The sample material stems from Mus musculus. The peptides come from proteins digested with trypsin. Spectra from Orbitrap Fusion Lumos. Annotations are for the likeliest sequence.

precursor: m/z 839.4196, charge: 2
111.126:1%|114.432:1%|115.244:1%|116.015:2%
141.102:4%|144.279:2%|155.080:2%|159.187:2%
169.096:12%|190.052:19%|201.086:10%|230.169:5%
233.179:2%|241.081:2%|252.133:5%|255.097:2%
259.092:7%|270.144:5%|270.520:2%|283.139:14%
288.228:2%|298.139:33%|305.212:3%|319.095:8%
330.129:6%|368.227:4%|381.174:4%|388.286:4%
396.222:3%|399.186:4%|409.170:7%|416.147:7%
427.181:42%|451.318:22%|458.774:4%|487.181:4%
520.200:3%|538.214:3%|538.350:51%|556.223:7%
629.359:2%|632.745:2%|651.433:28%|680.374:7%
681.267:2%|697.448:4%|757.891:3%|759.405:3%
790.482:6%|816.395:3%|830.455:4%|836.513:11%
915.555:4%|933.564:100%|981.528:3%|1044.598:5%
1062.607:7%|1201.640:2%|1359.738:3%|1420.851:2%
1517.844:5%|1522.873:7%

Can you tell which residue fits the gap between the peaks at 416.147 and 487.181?
The residue matching the gap of 71.034 is alanine (A), residue mass 71.037.

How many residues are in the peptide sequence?
Number of residues: 12.

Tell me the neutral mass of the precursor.
That works out to 1676.825 Da: (m/z − 1.00728) × 2.

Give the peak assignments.
933.564 -> y6 | 538.350 -> y2 | 427.181 -> internal EPAE | 298.139 -> internal EPA | 651.433 -> y3 | 451.318 -> y1 | 190.052 -> b1 | 283.139 -> internal PGQ | 169.096 -> internal PA | 836.513 -> y5 | 201.086 -> internal AE | 319.095 -> b2 | 259.092 -> internal EE | 1062.607 -> y7 | 680.374 -> y10^2 | 416.147 -> b3 | 330.129 -> internal AEE | 1044.598 -> y7-H2O | 458.774 -> y6-NH3^2 | 487.181 -> b4 | 141.102 -> internal PA-CO | 915.555 -> y6-H2O | 396.222 -> internal PGQI | 1359.738 -> y10 | 305.212 -> whole tag | 241.081 -> internal EE-H2O | 255.097 -> b2-CH4SO | 681.267 -> b6-CH4SO | 155.080 -> internal PG

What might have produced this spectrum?
1. (ac)-M(ox)EPAEEPGQISK(tmtpro), probability 0.99